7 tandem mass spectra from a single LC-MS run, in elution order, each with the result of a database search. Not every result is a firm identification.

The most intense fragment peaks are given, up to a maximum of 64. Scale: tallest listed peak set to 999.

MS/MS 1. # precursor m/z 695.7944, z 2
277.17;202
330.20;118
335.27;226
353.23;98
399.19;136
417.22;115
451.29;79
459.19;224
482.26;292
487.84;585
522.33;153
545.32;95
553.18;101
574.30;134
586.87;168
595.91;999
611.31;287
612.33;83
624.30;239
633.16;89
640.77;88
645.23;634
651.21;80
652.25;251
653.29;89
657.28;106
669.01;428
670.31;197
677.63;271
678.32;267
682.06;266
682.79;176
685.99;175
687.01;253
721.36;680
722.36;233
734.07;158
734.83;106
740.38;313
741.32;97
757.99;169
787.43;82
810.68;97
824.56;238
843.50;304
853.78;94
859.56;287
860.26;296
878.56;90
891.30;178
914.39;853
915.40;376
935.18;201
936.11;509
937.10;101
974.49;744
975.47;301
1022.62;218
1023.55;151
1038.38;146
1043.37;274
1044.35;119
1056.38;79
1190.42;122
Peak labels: 330.20 = b3-H2O, 335.27 = y3, 459.19 = b4-H2O, 482.26 = y4, 522.33 = y8^2, 595.91 = y9^2, 611.31 = y5, 612.33 = y5 isotope, 633.16 = b5-H2O, 651.21 = b5, 687.01 = precursor-H2O^2, 740.38 = y6, 741.32 = y6 isotope, 891.30 = b7-H2O, 914.39 = y7, 915.40 = y7 isotope, 1038.38 = b8-H2O, 1043.37 = y8, 1044.35 = y8 isotope, 1056.38 = b8, 1190.42 = y9
Match: EAFEC(pam)EEFSTK (prob. 0.75)

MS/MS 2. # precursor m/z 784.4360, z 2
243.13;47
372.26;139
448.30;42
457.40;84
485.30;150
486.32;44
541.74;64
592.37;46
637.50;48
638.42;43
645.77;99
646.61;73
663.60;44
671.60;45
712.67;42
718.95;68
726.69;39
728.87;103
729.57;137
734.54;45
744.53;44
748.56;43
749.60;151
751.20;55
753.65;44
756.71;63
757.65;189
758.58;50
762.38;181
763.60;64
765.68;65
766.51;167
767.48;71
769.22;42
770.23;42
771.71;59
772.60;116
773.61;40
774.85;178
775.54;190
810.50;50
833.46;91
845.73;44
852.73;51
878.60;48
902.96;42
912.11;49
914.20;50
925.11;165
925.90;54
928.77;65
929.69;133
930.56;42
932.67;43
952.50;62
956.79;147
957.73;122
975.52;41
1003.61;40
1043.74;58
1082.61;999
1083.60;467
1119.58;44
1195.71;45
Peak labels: 243.13 = b2, 372.26 = b3, 448.30 = y4, 457.40 = a4, 485.30 = b4, 486.32 = b4 isotope, 757.65 = y7, 758.58 = y7 isotope, 774.85 = precursor-H2O^2, 810.50 = b7, 1082.61 = y10, 1083.60 = y10 isotope, 1119.58 = b10, 1195.71 = y11
Match: IEEIPEVPLVVSDK at M+1 (prob. 0.65)

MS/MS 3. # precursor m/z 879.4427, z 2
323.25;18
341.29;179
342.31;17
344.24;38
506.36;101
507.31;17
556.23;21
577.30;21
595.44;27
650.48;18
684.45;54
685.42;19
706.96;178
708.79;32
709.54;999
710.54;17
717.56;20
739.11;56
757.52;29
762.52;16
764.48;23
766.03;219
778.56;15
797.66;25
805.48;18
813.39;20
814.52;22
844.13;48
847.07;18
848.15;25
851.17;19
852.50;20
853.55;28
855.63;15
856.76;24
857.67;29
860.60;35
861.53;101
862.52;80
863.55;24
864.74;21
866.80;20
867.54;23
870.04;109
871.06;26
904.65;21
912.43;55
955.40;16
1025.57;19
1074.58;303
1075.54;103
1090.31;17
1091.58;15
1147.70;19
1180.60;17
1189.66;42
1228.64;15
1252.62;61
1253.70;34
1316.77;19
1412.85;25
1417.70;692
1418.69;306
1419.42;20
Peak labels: 341.29 = b3, 506.36 = y4, 507.31 = y4 isotope, 595.44 = y11^2, 684.45 = b6, 685.42 = b6 isotope, 709.54 = y13^2, 764.48 = b7-NH3, 766.03 = y14^2, 805.48 = y7, 862.52 = y8, 863.55 = y8 isotope, 1074.58 = y10, 1075.54 = y10 isotope, 1189.66 = y11, 1252.62 = b12, 1253.70 = b12 isotope, 1417.70 = y13, 1418.69 = y13 isotope
Match: NLIPMDPN(deam)GLADPYVK (prob. 0.85)
Mods: deamidation on N8; Elemental formula: C79H124N18O25S; Intensity explained: 70%; Bond coverage: 7 of 15; Order not shown by the fragments: N1-L2, P4-M5, P7-N8, L10-D12, P13-K16

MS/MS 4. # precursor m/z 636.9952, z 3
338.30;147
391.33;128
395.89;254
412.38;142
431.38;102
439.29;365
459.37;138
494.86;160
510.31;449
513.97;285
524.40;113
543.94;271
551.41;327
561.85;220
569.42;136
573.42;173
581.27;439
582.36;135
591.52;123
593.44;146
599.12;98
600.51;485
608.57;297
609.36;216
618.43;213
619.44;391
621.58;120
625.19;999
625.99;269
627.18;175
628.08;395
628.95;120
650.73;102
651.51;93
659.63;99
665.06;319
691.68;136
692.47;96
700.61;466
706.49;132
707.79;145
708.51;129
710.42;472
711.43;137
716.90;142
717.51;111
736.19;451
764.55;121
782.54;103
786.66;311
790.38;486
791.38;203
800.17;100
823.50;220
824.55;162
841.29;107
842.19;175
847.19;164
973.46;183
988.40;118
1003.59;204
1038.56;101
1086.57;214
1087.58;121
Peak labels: 338.30 = y2, 412.38 = y7^2, 439.29 = y3, 510.31 = y4, 543.94 = b10^2, 581.27 = y5, 582.36 = y5 isotope, 600.51 = b11^2, 665.06 = b12^2, 700.61 = b13^2, 710.42 = y6, 711.43 = y6 isotope, 716.90 = y13^2, 736.19 = b14^2, 786.66 = b15^2, 823.50 = y7, 973.46 = b9, 1086.57 = b10, 1087.58 = b10 isotope
Match: EYALNN(deam)GPILIEAATYR (prob. 0.90); EYALN(deam)NGPILIEAATYR (prob. 0.05)
Mods: deamidation on N6; Elemental formula: C86H133N21O28; Intensity explained: 39%; Bond coverage: 8 of 16; Order not shown by the fragments: E1-L4, N5-I9, Y16-R17

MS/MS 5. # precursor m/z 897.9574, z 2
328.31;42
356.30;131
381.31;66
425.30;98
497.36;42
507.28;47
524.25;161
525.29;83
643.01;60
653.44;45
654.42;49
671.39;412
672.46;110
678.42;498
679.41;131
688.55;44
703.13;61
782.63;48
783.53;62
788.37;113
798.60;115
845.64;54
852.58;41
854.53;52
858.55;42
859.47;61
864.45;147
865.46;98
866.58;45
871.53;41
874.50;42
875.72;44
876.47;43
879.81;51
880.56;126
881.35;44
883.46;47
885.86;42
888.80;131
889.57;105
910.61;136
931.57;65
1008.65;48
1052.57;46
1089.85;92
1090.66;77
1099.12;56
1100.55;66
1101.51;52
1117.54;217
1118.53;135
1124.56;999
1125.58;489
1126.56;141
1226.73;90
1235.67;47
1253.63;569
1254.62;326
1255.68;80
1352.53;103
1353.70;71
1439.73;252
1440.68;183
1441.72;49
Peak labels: 328.31 = a4, 356.30 = b4, 381.31 = y3, 425.30 = b5-H2O, 524.25 = b6-H2O, 653.44 = b7-H2O, 671.39 = b7, 672.46 = b7 isotope, 678.42 = y6, 679.41 = y6 isotope, 798.60 = y14^2, 864.45 = y7, 865.46 = y7 isotope, 888.80 = precursor-H2O^2, 931.57 = b9, 1100.55 = b10-NH3, 1101.51 = b10-NH3 isotope, 1117.54 = b10, 1118.53 = b10 isotope, 1124.56 = y9, 1125.58 = y9 isotope, 1235.67 = y10-H2O, 1253.63 = y10, 1254.62 = y10 isotope, 1439.73 = y12, 1440.68 = y12 isotope
Match: (cam)-AAGVSVEPYWPSLFSK (prob. 0.55)

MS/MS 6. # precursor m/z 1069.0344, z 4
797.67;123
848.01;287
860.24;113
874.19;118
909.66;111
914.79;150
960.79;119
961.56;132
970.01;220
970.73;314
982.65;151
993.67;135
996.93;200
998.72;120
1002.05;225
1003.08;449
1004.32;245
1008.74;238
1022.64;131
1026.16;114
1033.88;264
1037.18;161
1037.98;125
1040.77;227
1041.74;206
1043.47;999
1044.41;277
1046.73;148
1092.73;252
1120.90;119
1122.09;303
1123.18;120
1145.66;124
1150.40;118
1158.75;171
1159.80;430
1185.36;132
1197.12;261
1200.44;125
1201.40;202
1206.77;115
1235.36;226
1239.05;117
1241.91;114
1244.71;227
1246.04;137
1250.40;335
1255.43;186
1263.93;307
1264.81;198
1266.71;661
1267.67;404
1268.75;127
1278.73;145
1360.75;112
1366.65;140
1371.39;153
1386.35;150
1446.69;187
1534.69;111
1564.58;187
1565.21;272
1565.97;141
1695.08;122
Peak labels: 1003.08 = b28^3, 1043.47 = y29^3, 1145.66 = b11, 1200.44 = y22^2, 1263.93 = y35^3 or y23^2, 1266.71 = y12, 1267.67 = y12 isotope, 1371.39 = y25^2, 1564.58 = y29^2
Match: LPDGTSLLNSFPSSDTLQC(cam)VHSVVSQHVGSDVTLSTVYPK at M+1 (prob. 0.70)

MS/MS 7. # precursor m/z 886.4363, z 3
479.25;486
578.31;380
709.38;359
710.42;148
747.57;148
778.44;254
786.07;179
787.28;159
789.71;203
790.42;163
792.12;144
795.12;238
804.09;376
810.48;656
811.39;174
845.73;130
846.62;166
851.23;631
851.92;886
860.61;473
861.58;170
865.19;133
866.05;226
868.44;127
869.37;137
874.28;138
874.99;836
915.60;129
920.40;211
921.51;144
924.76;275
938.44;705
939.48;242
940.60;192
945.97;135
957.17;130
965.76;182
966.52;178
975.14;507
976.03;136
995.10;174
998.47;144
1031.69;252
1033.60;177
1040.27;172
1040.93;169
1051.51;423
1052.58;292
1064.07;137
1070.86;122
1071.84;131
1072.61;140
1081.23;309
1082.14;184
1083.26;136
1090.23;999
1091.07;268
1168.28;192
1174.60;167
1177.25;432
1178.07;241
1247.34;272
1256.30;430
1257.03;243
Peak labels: 479.25 = y4, 578.31 = y5, 709.38 = y6, 710.42 = y6 isotope, 747.57 = b14^2, 778.44 = b7, 804.09 = b15^2, 810.48 = y7, 811.39 = y7 isotope, 860.61 = b16^2, 915.60 = b17-H2O^2, 920.40 = y8-H2O, 921.51 = y8-H2O isotope, 924.76 = b17^2, 938.44 = y8, 939.48 = y8 isotope, 975.14 = b18^2, 1031.69 = b19-H2O^2, 1051.51 = y9, 1052.58 = y9 isotope, 1081.23 = b20-H2O^2, 1090.23 = b20^2, 1174.60 = b11, 1177.25 = b21^2, 1256.30 = b23^2
Match: TTANFDKPEGLFDGLLQTMVC(pam)GTK (prob. 0.90)
Mods: propionamide on C21; Elemental formula: C116H185N29O38S2; Intensity explained: 51%; Bond coverage: 11 of 23; Order not shown by the fragments: T1-K7, P8-L11, F12-G14, G22-T23

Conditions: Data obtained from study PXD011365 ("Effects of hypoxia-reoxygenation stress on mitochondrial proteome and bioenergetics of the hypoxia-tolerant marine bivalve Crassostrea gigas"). The sample is from Magallana gigas. Sample conditions: material: gill mitochondria; extract: phosphoprotein-enriched mitochondrial proteins. For digestion, trypsin was used. MS2 fragmentation method: CID. Fragment tolerance: 0.5 m/z.